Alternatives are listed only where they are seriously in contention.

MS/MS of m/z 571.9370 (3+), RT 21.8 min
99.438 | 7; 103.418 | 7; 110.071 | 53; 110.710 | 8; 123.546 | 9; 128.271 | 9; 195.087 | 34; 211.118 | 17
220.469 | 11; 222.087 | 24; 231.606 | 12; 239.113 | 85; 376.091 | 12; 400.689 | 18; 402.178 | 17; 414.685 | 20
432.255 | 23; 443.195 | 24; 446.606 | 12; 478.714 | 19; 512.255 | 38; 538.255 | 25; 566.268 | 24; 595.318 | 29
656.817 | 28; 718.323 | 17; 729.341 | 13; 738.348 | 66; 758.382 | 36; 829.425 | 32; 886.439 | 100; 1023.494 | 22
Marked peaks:
432.255,y4
595.318,y5 +Y
758.382,y6 +Y
829.425,y7 +A
886.439,y8 +G
1023.494,y9 +H
512.255,y9++
656.817,y12++ +STT
738.348,y13++ +Y
538.255,y14+++ +H
239.113,b2 +TH
402.178,b3 +Y
414.685,b7++
443.195,b8++ +G
478.714,b9++ +A
729.341,y13-H2O++
211.118,a2
195.087,int. HG
110.071,imm H
Call: THYSTTHGAYYSGLR
Confidence in the match: 99%
Calculated monoisotopic mass: 1712.7907 Da; Precursor mass error: -0.9 ppm; Explained intensity: 80%; Bonds covered: 9 of 14; Residues whose order the peaks leave open: S4-T6, S12-R15

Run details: Origin (species): Arabidopsis thaliana. Digestion enzyme: trypsin. Spectra were recorded on Orbitrap Eclipse using HCD fragmentation.